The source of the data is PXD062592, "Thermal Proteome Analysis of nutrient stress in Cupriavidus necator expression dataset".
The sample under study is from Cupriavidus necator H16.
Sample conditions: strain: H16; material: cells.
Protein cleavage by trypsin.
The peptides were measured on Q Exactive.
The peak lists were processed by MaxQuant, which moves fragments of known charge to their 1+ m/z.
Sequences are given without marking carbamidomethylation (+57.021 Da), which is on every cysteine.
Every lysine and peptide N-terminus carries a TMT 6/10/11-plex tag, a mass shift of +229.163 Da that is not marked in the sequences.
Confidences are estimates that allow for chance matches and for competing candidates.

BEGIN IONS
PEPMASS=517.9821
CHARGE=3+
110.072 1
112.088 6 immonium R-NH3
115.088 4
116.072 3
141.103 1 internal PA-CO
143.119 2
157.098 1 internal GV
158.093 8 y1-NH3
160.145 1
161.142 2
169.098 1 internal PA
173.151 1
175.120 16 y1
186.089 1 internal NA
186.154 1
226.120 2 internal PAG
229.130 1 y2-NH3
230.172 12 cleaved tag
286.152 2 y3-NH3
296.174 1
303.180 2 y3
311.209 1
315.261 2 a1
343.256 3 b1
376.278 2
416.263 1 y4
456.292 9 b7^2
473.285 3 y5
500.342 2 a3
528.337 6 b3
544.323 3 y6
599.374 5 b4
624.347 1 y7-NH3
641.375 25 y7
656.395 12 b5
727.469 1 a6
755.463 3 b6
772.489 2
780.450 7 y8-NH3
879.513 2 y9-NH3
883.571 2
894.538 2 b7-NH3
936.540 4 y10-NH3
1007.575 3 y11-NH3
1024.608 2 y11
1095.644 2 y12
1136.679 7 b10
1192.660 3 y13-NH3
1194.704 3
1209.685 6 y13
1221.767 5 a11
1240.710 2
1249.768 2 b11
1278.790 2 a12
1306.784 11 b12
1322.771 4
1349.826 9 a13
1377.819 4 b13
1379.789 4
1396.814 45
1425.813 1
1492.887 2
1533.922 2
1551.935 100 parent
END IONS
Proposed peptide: LNAAGVRPAGLGAR (99%)
Mods: only the fixed ones
Molecular formula: C64[13C]4H119N22[15N]O18
Calculated mass: 1550.9208 Da
Share of listed intensity explained: 78%
Bonds covered: 13 of 13
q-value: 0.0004
From protein: Aminomethyltransferase (gcvT, Q0K5P5)
Position in protein: 226-239
Species: Cupriavidus necator
Neutral mass: 1550.924 Da
Order not fixed by the main ion series: none